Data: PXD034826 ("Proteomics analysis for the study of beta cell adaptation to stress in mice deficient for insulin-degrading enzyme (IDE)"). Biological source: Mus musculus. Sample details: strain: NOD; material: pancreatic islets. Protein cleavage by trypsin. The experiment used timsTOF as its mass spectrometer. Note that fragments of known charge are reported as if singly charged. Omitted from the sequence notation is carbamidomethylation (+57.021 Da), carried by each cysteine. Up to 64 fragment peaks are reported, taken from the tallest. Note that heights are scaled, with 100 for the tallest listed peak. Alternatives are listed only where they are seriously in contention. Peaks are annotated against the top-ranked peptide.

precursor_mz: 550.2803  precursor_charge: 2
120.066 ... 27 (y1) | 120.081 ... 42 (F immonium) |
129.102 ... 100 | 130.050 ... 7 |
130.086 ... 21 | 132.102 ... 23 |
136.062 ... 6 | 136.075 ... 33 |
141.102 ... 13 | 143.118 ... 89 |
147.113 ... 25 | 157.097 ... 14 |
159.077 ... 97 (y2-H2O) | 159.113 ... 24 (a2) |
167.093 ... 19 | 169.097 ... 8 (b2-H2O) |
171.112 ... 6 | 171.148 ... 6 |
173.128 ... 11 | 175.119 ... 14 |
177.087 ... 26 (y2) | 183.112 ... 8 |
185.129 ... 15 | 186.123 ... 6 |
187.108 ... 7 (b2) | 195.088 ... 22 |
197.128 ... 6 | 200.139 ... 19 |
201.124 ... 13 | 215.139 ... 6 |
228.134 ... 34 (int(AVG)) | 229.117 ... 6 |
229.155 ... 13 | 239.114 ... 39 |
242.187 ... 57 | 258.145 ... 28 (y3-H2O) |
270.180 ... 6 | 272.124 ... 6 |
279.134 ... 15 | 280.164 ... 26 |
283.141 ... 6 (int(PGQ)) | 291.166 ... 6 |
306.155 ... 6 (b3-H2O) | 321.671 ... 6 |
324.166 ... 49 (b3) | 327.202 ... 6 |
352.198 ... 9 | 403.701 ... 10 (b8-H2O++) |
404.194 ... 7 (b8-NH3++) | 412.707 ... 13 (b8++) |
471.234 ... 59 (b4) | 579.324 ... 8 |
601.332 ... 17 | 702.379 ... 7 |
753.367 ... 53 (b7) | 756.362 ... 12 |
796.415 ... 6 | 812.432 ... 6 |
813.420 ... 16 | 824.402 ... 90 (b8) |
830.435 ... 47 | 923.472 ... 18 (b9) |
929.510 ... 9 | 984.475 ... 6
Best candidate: SVHFPGQAVGT (prob. 0.99)
PTMs: none | Calculated monoisotopic mass: 1098.5458 Da | Error: +0.2 ppm | Bonds covered: 7 of 10 | Species: Mus musculus | Peptide ends: one end was not made by the enzyme | Stretches of unproven order: S1-V2, P5-Q7